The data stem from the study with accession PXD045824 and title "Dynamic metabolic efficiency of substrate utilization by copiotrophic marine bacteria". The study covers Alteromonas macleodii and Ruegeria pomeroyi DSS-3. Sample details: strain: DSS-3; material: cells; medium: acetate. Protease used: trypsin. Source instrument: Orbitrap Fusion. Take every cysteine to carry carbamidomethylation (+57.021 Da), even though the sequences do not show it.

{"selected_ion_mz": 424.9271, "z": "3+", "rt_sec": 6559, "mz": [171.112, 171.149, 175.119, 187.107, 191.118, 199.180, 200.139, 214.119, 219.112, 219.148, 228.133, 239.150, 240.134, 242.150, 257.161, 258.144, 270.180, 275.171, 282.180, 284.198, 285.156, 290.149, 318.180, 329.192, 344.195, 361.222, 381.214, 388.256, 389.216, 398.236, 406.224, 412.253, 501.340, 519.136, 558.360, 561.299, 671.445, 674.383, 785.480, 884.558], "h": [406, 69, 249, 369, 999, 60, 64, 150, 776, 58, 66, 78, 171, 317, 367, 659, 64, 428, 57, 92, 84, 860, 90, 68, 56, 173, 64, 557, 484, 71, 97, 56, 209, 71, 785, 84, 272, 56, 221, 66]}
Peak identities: y2+ = 275.17, y3+ = 388.26, y4+ = 501.34, y5+ = 558.36, y6+ = 671.45, y7+ = 785.48, y8+ = 884.56, b2+ = 219.11, b3+ = 290.15, b4+ = 389.22, y2-H2O+ = 257.16, y2-NH3+ = 258.14, a2+ = 191.12, a4+ = 361.22, internal AV = 171.11, internal NL-CO = 200.14, internal VN = 214.12, internal NL = 228.13, internal IQ = 242.15, internal AVV = 270.18, internal LGL = 284.20, internal NLG = 285.16, internal FAV = 318.18, internal GLIQ = 412.25
Top hit: AFAVVNLGLIQK
P(correct): 99%
Competing matches: nothing close
Mods: none
Molecular formula: C60H101N15O15
Mass error: -0.5 ppm
Intensity explained: 83%
Bonds covered: 9 of 11
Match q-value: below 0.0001
Protein: Large ribosomal subunit protein uL15 (rplO, Q5LW38)
Species: Ruegeria pomeroyi
Observed mass: 1271.759 Da
Stretches of unproven order: A1-F2, Q11-K12